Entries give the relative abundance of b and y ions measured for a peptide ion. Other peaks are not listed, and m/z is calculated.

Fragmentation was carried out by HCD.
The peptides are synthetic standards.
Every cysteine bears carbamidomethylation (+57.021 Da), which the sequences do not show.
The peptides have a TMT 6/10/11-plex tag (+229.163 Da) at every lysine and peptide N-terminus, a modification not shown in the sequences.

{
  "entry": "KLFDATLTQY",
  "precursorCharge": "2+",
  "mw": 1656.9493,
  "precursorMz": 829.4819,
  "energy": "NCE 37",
  "ms2": [[1348.82, 5, "b8"], [1247.78, 10, "b7"], [1134.69, 25, "b6"], [1033.64, 17, "b5"], [962.61, 39, "b4"], [847.58, 6, "b3"], [738.94, 7, "b9^2"], [700.51, 8, "b2"], [674.92, 19, "b8^2"], [624.39, 38, "b7^2"], [587.43, 15, "b1"], [567.85, 100, "b6^2"], [517.33, 38, "b5^2"], [411.19, 3, "y3"], [310.14, 5, "y2"], [182.08, 4, "y1"]]
}

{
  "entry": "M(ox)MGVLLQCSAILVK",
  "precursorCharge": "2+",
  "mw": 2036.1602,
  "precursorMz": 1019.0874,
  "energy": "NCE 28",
  "ms2": [[1373.84, 10, "y10"], [1260.75, 20, "y9"], [1147.67, 30, "y8"], [890.50, 40, "b6"], [859.58, 20, "y6"], [777.42, 40, "b5"], [772.55, 10, "y5"], [701.51, 10, "y4"], [664.34, 30, "b4"], [588.43, 50, "y3"], [508.25, 10, "b2"], [475.34, 40, "y2"], [377.21, 20, "b1"], [376.28, 100, "y1"]]
}

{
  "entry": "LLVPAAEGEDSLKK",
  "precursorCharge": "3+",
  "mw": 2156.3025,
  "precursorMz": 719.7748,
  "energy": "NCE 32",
  "ms2": [[1602.91, 4, "y11"], [1434.82, 1, "y9"], [1363.78, 1, "y8"], [1234.74, 2, "y7"], [1224.67, 10, "b10"], [1109.64, 2, "b9"], [1048.68, 2, "y5"], [933.65, 3, "y4"], [923.58, 5, "b7"], [908.04, 17, "y13^2"], [891.52, 6, "b13^2"], [851.49, 18, "y12^2"], [801.96, 100, "y11^2"], [794.53, 3, "b6"], [753.43, 3, "y10^2"], [733.53, 4, "y2"], [717.91, 6, "y9^2"], [682.40, 5, "y8^2"], [617.87, 14, "y7^2"], [589.36, 1, "y6^2"], [555.41, 52, "b3"], [524.84, 8, "y5^2"], [467.33, 50, "y4^2"], [456.34, 28, "b2"], [423.81, 2, "y3^2"], [376.28, 8, "y1"], [367.27, 2, "y2^2"], [343.25, 17, "b1"]]
}

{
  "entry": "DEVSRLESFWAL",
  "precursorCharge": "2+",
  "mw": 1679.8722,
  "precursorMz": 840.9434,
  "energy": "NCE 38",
  "ms2": [[1336.69, 21, "y11"], [1292.67, 15, "b9"], [1207.65, 12, "y10"], [1145.60, 6, "b8"], [1108.58, 9, "y9"], [1058.57, 6, "b7"], [816.44, 6, "b5"], [775.40, 79, "b11^2"], [739.88, 100, "b10^2"], [660.34, 9, "b4"], [646.84, 73, "b9^2"], [573.31, 61, "b3"], [529.79, 42, "b7^2"], [474.24, 33, "b2"], [465.27, 6, "b6^2"], [389.22, 6, "y3"], [345.20, 48, "b1"], [203.14, 18, "y2"], [132.10, 15, "y1"]]
}

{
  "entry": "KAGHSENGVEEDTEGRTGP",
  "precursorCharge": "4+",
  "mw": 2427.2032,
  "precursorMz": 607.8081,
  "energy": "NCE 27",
  "ms2": [[1090.46, 34, "y10"], [961.42, 33, "y9"], [856.44, 24, "b12^2"], [832.38, 41, "y8"], [798.92, 23, "b11^2"], [771.72, 12, "b18^3"], [752.71, 13, "b17^3"], [734.40, 63, "b10^2"], [719.03, 10, "b16^3"], [717.35, 37, "y7"], [669.88, 72, "b9^2"], [647.99, 7, "b14^3"], [620.35, 78, "b8^2"], [616.30, 46, "y6"], [604.98, 20, "b13^3"], [591.84, 19, "b7^2"], [571.29, 63, "b12^3"], [534.81, 14, "b6^2"], [532.95, 43, "b11^3"], [489.94, 85, "b10^3"], [487.26, 69, "y5"], [446.92, 52, "b9^3"], [430.24, 6, "y4"], [426.78, 6, "b4^2"], [413.90, 100, "b8^3"], [394.89, 13, "b7^3"], [359.18, 9, "y7^2"], [274.14, 5, "y3"], [173.09, 10, "y2"], [116.07, 11, "y1"]]
}

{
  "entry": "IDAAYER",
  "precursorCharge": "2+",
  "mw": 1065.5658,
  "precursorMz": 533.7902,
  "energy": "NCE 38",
  "ms2": [[892.46, 18, "b6"], [763.42, 28, "b5"], [724.33, 17, "y6"], [609.30, 58, "y5"], [600.36, 68, "b4"], [538.26, 6, "y4"], [529.32, 30, "b3"], [467.22, 3, "y3"], [458.28, 51, "b2"], [343.25, 16, "b1"], [304.16, 6, "y2"], [175.12, 100, "y1"]]
}

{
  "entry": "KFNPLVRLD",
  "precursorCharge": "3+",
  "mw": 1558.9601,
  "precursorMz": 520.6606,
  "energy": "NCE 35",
  "ms2": [[973.55, 10, "y8"], [826.48, 10, "y7"], [712.44, 35, "y6"], [615.38, 5, "y5"], [579.38, 30, "b6^2"], [529.84, 60, "b5^2"], [473.30, 10, "b4^2"], [424.77, 100, "b3^2"], [367.75, 15, "b2^2"], [294.22, 15, "b1^2"], [247.13, 5, "y2"]]
}

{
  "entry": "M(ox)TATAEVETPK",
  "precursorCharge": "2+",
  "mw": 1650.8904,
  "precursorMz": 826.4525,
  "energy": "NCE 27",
  "ms2": [[1275.70, 4, "y10"], [1179.58, 9, "b9"], [1103.61, 4, "y8"], [1078.53, 9, "b8"], [1002.57, 7, "y7"], [949.49, 7, "b7"], [931.53, 6, "y6"], [850.42, 12, "b6"], [802.49, 16, "y5"], [721.38, 7, "b5"], [703.42, 17, "y4"], [650.34, 9, "b4"], [574.38, 34, "y3"], [549.29, 14, "b3"], [478.25, 9, "b2"], [473.33, 100, "y2"], [377.21, 20, "b1"], [376.28, 8, "y1"]]
}

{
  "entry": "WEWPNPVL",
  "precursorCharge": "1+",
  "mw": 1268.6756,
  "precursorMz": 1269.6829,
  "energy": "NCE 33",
  "ms2": [[1138.59, 8, "b7"], [1039.52, 3, "b6"], [942.47, 36, "b5"], [828.42, 7, "b4"], [731.37, 84, "b3"], [725.40, 6, "y6"], [545.29, 100, "b2"], [539.32, 9, "y5"], [442.27, 2, "y4"], [416.25, 22, "b1"], [328.22, 15, "y3"], [231.17, 1, "y2"]]
}

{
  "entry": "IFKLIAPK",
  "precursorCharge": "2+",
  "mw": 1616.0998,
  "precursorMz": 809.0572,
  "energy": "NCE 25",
  "ms2": [[1274.86, 11, "y7"], [1144.79, 87, "b6"], [1127.79, 6, "y6"], [1073.75, 42, "b5"], [960.66, 17, "b4"], [847.58, 16, "b3"], [770.53, 13, "y5"], [657.45, 14, "y4"], [637.93, 19, "y7^2"], [572.90, 12, "b6^2"], [544.37, 44, "y3"], [537.38, 5, "b5^2"], [490.32, 6, "b2"], [473.33, 100, "y2"], [376.28, 6, "y1"], [343.25, 12, "b1"]]
}

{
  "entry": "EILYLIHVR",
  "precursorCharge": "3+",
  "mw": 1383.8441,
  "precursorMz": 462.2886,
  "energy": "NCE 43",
  "ms2": [[861.53, 3, "b5"], [800.48, 6, "y6"], [748.44, 21, "b4"], [637.41, 17, "y5"], [585.38, 82, "b3"], [524.33, 37, "y4"], [472.30, 100, "b2"], [411.25, 48, "y3"], [359.21, 84, "b1"], [274.19, 21, "y2"], [262.67, 3, "y4^2"], [206.13, 20, "y3^2"], [175.12, 39, "y1"]]
}